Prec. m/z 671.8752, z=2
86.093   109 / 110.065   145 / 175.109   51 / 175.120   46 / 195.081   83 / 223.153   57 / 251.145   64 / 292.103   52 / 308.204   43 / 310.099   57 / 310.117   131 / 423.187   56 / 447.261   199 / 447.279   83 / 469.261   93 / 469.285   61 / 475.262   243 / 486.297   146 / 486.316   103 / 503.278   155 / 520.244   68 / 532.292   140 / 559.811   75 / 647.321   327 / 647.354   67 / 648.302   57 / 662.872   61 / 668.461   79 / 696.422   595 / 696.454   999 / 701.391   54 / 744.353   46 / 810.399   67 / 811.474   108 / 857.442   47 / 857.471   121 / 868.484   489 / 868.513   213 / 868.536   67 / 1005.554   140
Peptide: [-17.0265]-QILHGDPLPLTR (confident)
Modified residues: cyclisation to pyroglutamate on the N-terminus | Chemical formula: C61H99N17O17 | Calculated mass: 1341.7405 Da | Explained intensity: 36% | Protein match: WD repeat and HMG-box DNA-binding protein 1 (WDHD1, O75717) | Organism: Homo sapiens | Measured neutral mass: 1341.736 Da
Annotated peaks: y1 (175.120); y4-NH3 (469.285); b4 (475.262); y4 (486.297); y9^2 (503.278); b5 (532.292); y10^2 (559.811); b6 (647.321); precursor-H2O^2 (662.872); b7 (744.353); y7 (811.474); b8 (857.442); y8 (868.484); y9 (1005.554)

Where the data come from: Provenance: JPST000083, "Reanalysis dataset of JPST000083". This one is from Homo sapiens. Recorded for this sample: strain: 414C2 induced pluripotent stem cell line; material: cells. For digestion, trypsin was used. Instrument of acquisition: TripleTOF 5600.